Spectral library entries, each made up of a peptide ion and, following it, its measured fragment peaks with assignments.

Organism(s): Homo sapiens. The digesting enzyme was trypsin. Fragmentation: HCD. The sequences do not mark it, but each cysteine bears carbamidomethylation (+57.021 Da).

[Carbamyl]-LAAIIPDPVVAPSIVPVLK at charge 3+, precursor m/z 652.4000
129.10 9 a1
149.06 1
157.10 14 b1
169.13 5 int. PV-CO
185.09 1 int. PS
185.13 2 int. AI
194.12 100
194.65 1
197.13 8 int. PV
213.09 3 int. PD
228.13 27 b2
236.13 3
247.11 1
256.17 5 int. AAI
260.20 1 y2
279.17 5
296.20 5 int. PVV
297.19 6
299.17 32 b3
306.59 1
310.14 2 int. PDP
310.21 1 int. IVP
326.17 2 int. IPD
339.39 1
367.23 5 int. PVVA
369.25 2 y7-H2O²⁺
375.58 1
397.24 3 int. PSIV
409.21 10 int. PDPV
412.26 16 b4
426.78 9 y8²⁺
456.32 20 y4
508.28 7 int. PDPVV
525.34 2 b5
555.12 1
555.38 3 y5
579.31 7 int. PDPVVA
621.36 2
634.27 2
664.40 2
706.45 2
755.50 5 y7
772.47 2 y15²⁺
777.46 2
852.55 30 y8
923.59 12 y9
1022.66 9 y10
1218.79 2
1432.85 2
Certainty: very strong, 99%

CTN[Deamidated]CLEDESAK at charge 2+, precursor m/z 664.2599
102.06 3 imm E
116.02 4
125.07 10
127.98 2
129.10 18 y1-H2O
130.09 15 y1-NH3
133.04 58 a1
133.06 3
136.08 6
143.08 16
147.11 27 y1
153.07 5
161.04 5
171.06 3
171.08 44
172.04 5
179.05 4
189.07 24
199.05 4
201.12 3 y2-NH3
207.54 3
216.08 6
217.06 7
218.15 10 y2
219.80 3
226.11 3
227.05 3
234.09 66 a2
244.07 9 b2-H2O
260.29 2
262.09 42 b2
276.06 6 int. N[Deamidated]C
302.06 2
305.18 32 y3
305.46 2
325.19 3
333.09 3
342.07 4
359.10 14 b3-H2O
377.11 39 b3
378.13 4
394.14 10
401.69 2
416.21 10 y4-H2O
429.11 4
434.22 27 y4
446.13 4
471.53 3
476.21 3 y8²⁺
520.12 4 b4-NH3
523.19 2
531.23 3
532.23 4 y5-NH3
537.14 9 b4
540.73 3
549.25 43 y5
565.91 3
588.94 16
589.27 5
592.22 3
622.23 5
654.79 3
655.26 31 parent-H2O²⁺
655.77 14
656.05 5
660.28 11 y6-H2O
678.29 65 y6
678.40 3
734.33 10
755.36 3
762.24 3 b6-NH3
788.31 4
791.38 49 y7
933.38 5
951.41 47 y8
952.40 13
1035.80 3
1040.21 3
1049.38 4
1066.44 100 y9
1149.46 3
1167.48 21 y10
1178.44 4
Certainty: very strong, 99%

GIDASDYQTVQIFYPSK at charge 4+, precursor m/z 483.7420
101.07 22 imm Q
102.06 8
120.08 73 imm F
120.21 4
129.07 4
129.10 19 y1-H2O
130.06 4
130.09 18 y1-NH3
133.06 20
136.08 89 imm Y
139.59 3
141.07 4 int. AS-H2O
142.19 4
143.12 100 a2
147.06 4
147.11 31 y1
152.80 4
157.13 5
159.08 27 int. AS
159.09 8
171.11 25 b2
172.96 19
173.13 24 int. TV-CO
174.95 4
181.00 6
182.64 4
185.09 8 int. PS
185.16 6
187.07 8 int. DA
187.11 4
191.04 6
199.18 6
201.12 23 int. TV
203.07 15 int. SD
203.10 4
204.36 4
214.15 4
217.05 19
220.09 7
228.13 5 int. VQ
233.16 4
234.14 17 y2
235.06 66
243.13 4
246.99 13
248.99 6
263.10 14
283.14 5
286.14 7 b3
292.13 7 int. YQ
318.14 4
329.18 5 a4
331.20 85 y3
357.18 5 b4
364.97 6
389.13 5 int. DASD
409.01 22
410.00 34
412.91 8
416.21 4
432.74 6 y7-H2O²⁺
433.23 5 y7-NH3²⁺
440.48 5
471.53 6
494.26 25 y4
494.88 5
504.24 6
541.22 5 b6-H2O
582.49 4
603.30 5
615.31 6
641.33 21 y5
754.41 13 y6
865.42 5
865.86 5
882.47 6 y7
933.39 4 b9-H2O
Certainty: very strong, 99%

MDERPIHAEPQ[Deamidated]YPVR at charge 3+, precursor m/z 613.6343
110.07 43 imm H
120.08 2
127.09 2
129.10 11
130.09 2
136.08 8 imm Y
147.11 4
158.09 3 y1-NH3
169.13 2 int. PV-CO
173.09 3 int. AE-CO
175.12 21 y1
197.13 3 int. PV
199.11 5 int. EP-CO
201.09 2 int. AE
209.09 2 int. EP-H2O
209.10 5 int. HA
212.14 2
226.12 2
227.10 12 int. EP
247.07 2 b2
255.14 3
258.14 2
269.12 2
288.20 2
303.18 7
311.21 2
317.18 13
320.14 2
338.15 2
352.70 6
354.21 15 y3-NH3
357.68 2
371.24 19 y3
380.70 19 y6²⁺
385.26 2
390.17 5 int. PQ[Deamidated]Y
401.20 2
403.22 2
411.19 3
415.20 2
417.22 6
425.19 9
426.21 43
439.20 2
440.21 37 b7²⁺
451.74 3
460.70 3
461.73 6
468.29 5
475.73 17 b8²⁺
496.29 9 int. ERPI
517.28 4 y4-NH3
525.22 4
526.25 3
531.61 3 y13³⁺
532.22 5 b4
534.30 34 y4
540.25 9 b9²⁺
548.28 2 int. PIHAE
549.27 3 y9²⁺
603.62 3
604.83 4
605.35 2
629.27 2 b5
633.35 5
645.33 2 y11-H2O²⁺
653.30 4 b11²⁺
663.34 14 y5
692.33 2
703.37 2
704.38 3
712.30 7
714.36 16 a6
720.38 2
724.38 2
740.34 3
742.35 36 b6
759.41 7
760.40 100 y6
796.91 4 y13²⁺
805.43 4
832.42 2
833.42 5
849.36 2
851.42 2 a7
854.42 4 y14²⁺
871.43 6 y7-H2O
879.41 7 b7
889.44 15 y7
899.42 2
902.47 3
942.46 2 y8-H2O
950.44 2 b8
960.48 20 y8
995.48 5
996.48 5
1049.44 2
1050.44 2
1051.50 3 a9
1079.49 7 b9
Certainty: very strong, 99%

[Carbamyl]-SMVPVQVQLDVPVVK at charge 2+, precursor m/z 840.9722
120.08 13
129.10 11 y1-H2O
130.09 6 y1-NH3
136.08 28
147.11 11 y1
157.10 3
169.13 15
175.12 9
183.11 3
197.13 17
201.12 27
211.14 3
228.13 9
229.12 23
234.09 6 a2
240.13 3
242.15 5
244.07 84 b2-H2O
244.17 8
246.18 7 y2
257.12 6
262.09 59 b2
285.16 9
293.11 3
296.20 6 int. VPV
311.17 5
312.15 11 int. DVP
325.19 38 int. PVQ
329.19 9
333.16 9 a3
339.16 7
344.13 3
354.18 15
357.17 14 int. QLD
358.17 3
358.21 3
361.15 22 b3
386.20 3
392.18 8
396.26 3
408.14 6
411.22 3
420.15 6
423.22 9
424.25 20 int. VPVQ
442.30 56 y4
453.25 12
456.25 7 int. VQLD
470.26 7
471.26 9
487.25 7
497.23 11
541.37 19 y5
552.32 14 int. PVQVQ
554.33 6 y10-NH3²⁺
596.30 6
633.36 85
652.38 8 y12-NH3²⁺
656.40 14 y6
660.90 30 y12²⁺
665.39 10
707.39 3
709.36 6
732.43 22
769.48 18 y7
780.43 28
809.40 3
809.89 5
814.43 18
823.37 3
829.46 15
832.40 7
845.51 10
862.47 6
879.50 35
897.54 28 y8
929.45 9
970.52 6
971.51 7
996.61 23 y9
997.43 10
998.46 19
1048.58 6
1083.60 7
1084.60 9
1089.59 15
1099.56 18
1107.65 4 y10-NH3
1110.56 5
1111.56 12
1124.67 18 y10
1155.62 6
1163.62 14
1183.66 7
1210.62 7
1212.64 14
1292.67 19
1320.79 100 y12
1323.75 7
1455.74 5
Certainty: very strong, 99%